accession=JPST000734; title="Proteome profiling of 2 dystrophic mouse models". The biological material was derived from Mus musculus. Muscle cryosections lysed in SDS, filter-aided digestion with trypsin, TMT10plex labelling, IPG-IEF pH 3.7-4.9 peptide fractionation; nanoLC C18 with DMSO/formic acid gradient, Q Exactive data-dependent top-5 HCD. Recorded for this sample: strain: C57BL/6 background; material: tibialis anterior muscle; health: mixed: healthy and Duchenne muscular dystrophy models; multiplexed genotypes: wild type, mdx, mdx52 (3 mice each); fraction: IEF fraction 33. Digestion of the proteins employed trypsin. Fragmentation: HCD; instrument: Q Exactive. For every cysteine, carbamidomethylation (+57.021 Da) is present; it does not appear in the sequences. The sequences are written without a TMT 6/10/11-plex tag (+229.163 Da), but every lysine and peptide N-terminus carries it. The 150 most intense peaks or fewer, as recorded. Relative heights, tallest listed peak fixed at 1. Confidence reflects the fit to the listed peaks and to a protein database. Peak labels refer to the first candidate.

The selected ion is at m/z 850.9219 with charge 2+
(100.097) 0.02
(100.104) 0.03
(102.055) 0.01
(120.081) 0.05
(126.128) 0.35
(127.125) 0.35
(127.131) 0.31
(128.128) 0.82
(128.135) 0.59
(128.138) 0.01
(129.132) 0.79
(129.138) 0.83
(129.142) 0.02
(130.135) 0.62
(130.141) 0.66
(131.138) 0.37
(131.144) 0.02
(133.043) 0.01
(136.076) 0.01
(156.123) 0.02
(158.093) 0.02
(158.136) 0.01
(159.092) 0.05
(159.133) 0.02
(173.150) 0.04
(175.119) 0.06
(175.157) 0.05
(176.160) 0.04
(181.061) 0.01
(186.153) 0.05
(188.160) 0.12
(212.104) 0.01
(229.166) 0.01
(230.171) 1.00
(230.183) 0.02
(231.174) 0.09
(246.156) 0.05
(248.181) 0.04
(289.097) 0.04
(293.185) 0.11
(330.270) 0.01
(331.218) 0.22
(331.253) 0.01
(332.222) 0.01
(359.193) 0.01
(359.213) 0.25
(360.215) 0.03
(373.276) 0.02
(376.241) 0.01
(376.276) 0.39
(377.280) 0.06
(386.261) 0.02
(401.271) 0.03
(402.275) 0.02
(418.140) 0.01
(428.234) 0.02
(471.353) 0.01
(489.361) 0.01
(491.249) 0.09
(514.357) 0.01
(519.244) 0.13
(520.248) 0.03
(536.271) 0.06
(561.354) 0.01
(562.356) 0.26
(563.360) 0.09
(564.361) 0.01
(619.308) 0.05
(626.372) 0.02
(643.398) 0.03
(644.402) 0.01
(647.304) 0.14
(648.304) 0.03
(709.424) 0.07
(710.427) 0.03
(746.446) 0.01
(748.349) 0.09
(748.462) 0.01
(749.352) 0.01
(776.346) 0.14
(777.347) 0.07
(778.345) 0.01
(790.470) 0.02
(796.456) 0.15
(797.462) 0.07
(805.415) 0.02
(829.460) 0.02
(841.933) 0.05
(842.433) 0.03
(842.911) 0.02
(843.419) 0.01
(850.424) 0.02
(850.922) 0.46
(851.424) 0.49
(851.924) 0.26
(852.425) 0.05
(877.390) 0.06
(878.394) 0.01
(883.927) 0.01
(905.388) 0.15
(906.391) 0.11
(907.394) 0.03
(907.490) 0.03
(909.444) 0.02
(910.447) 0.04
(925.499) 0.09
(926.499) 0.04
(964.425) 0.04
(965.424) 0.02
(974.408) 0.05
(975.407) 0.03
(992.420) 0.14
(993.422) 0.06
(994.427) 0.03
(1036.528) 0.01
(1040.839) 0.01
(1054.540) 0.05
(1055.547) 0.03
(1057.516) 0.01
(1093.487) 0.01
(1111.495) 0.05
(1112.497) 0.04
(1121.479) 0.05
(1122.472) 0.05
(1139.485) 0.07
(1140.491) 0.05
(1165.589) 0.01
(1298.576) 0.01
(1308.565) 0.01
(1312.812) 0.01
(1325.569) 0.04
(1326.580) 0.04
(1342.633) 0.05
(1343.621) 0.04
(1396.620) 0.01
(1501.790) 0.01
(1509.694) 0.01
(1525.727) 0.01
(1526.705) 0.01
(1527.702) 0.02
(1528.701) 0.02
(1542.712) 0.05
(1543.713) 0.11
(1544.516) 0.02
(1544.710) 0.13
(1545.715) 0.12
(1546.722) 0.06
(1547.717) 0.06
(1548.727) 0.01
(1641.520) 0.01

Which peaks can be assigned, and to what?
- 102.055: imm E
- 120.081: imm F
- 126.128: tag reporter
- 127.125: tag reporter
- 127.131: tag reporter
- 128.128: tag reporter
- 128.135: tag reporter
- 128.138: tag reporter
- 129.132: tag reporter
- 129.138: tag reporter
- 129.142: tag reporter
- 130.135: tag reporter
- 130.141: tag reporter
- 131.138: tag reporter
- 131.144: tag reporter
- 133.043: imm C(cam)
- 159.092: imm W
- 230.171: tag ion
- 231.174: tag ion 13C
- 289.097: internal-CQ
- 331.218: a1
- 332.222: a1 13C
- 359.213: b1
- 360.215: b1 13C
- 376.276: y1
- 377.280: y1 13C
- 418.140: internal-CQE
- 491.249: a2
- 519.244: b2
- 520.248: b2 13C
- 562.356: y2
- 563.360: y2 13C
- 564.361: y2 13C2
- 619.308: a3
- 647.304: b3
- 648.304: b3 13C
- 709.424: y3
- 710.427: y3 13C
- 748.349: a4
- 749.352: a4 13C
- 776.346: b4
- 777.347: b4 13C
- 778.345: b4 13C2
- 796.456: y4
- 797.462: y4 13C
- 850.922: p^2+
- 851.424: p^2+ 13C
- 851.924: p^2+ 13C2
- 852.425: p^2+ 13C3
- 877.390: a5
- 878.394: a5 13C
- 905.388: b5
- 906.391: b5 13C
- 907.394: b5 13C2
- 907.490: y5-18
- 925.499: y5
- 926.499: y5 13C
- 964.425: a6
- 965.424: a6 13C
- 974.408: b6-18
- 975.407: b6-18 13C
- 992.420: b6
- 993.422: b6 13C
- 994.427: b6 13C2
- 1036.528: y6-18
- 1054.540: y6
- 1055.547: y6 13C
- 1111.495: a7
- 1112.497: a7 13C
- 1121.479: b7-18
- 1122.472: b7-18 13C
- 1139.485: b7
- 1140.491: b7 13C
- 1325.569: b8
- 1326.580: b8 13C
- 1342.633: y8

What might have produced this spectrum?
ECQEESFWK
Assignment confidence: 0.99